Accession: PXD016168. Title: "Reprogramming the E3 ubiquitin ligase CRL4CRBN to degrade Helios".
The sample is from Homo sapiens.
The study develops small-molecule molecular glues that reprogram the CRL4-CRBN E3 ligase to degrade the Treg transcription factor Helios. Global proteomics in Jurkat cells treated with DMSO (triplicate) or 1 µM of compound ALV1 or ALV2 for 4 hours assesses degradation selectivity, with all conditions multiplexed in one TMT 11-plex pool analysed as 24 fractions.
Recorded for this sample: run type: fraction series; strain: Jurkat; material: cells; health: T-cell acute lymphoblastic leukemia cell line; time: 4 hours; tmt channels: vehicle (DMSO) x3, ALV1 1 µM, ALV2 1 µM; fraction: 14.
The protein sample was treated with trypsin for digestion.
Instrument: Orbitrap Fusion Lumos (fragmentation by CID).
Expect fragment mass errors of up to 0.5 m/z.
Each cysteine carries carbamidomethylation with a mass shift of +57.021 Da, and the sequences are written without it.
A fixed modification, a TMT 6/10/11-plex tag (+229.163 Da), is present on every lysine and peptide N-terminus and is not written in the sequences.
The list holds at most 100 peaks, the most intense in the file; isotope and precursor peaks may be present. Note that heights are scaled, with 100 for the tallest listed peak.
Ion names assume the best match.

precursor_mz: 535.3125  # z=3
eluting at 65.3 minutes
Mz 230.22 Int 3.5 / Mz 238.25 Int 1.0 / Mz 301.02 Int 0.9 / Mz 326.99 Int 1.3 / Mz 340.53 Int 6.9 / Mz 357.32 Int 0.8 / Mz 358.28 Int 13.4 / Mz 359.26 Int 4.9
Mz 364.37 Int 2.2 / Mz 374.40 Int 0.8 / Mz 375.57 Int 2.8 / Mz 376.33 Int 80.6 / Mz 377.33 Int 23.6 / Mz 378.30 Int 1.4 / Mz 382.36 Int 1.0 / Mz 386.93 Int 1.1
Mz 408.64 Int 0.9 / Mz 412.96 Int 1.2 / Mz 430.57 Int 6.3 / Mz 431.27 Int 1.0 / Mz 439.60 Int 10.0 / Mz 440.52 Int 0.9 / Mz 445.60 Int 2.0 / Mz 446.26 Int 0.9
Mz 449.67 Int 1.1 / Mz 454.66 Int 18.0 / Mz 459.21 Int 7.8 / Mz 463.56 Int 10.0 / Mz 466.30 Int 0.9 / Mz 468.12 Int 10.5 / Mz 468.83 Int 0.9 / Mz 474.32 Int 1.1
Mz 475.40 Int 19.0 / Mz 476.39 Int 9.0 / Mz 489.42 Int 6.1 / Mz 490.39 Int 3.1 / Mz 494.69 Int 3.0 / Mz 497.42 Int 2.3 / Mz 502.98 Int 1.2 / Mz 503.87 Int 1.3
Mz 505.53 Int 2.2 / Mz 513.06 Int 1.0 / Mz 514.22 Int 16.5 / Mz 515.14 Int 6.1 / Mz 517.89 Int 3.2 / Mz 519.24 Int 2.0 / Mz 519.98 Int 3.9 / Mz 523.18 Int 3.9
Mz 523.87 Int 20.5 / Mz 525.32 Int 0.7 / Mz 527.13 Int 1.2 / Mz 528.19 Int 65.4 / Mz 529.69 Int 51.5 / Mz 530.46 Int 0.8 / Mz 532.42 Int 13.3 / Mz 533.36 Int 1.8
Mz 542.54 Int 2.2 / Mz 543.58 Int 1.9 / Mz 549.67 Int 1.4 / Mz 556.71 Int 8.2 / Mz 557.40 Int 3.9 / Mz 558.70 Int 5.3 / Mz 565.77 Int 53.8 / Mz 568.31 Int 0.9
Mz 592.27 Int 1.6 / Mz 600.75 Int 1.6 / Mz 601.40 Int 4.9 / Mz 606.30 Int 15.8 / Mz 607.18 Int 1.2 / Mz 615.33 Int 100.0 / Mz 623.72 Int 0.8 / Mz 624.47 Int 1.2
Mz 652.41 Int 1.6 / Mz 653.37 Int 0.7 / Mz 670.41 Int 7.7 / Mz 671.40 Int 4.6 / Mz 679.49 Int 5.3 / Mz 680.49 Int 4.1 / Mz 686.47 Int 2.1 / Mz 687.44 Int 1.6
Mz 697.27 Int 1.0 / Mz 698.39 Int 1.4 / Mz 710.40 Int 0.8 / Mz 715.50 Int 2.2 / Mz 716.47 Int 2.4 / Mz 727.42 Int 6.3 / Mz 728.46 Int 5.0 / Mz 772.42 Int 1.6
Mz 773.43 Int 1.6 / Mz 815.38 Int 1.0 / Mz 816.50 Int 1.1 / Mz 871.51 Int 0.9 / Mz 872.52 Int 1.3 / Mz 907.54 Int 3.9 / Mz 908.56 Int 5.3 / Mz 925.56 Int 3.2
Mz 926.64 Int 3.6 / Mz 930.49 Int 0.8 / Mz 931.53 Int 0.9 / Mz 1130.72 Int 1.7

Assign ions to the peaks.
y1 +K	376.33
y2 +V	475.40
y3 +G	532.42
y4 +F	679.49
y6^2+ +PT	439.60
y7^2+ +G	468.12
b1 +Q	358.28
b4 +PSQ	670.41
b5 +G	727.42
b5^2+	364.37
b7 +PT	925.56
b7^2+	463.56
b9^2+ +FG	565.77
b7-H2O	907.54
b7-NH3	908.56
b8-H2O^2+	528.19
b10-H2O^2+ or b10-NH3^2+	606.30
precursor-H2O^3+	529.69
y1 isotope	377.33
y3 isotope	533.36

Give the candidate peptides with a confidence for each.
QPSQGPTFGVK
Certainty: almost certain

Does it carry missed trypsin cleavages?
Zero.

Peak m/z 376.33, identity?
mz=376.33; ion=y1; description=the last residue (K), charge 1+

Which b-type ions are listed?
b1, b4, b5, b7 and b9.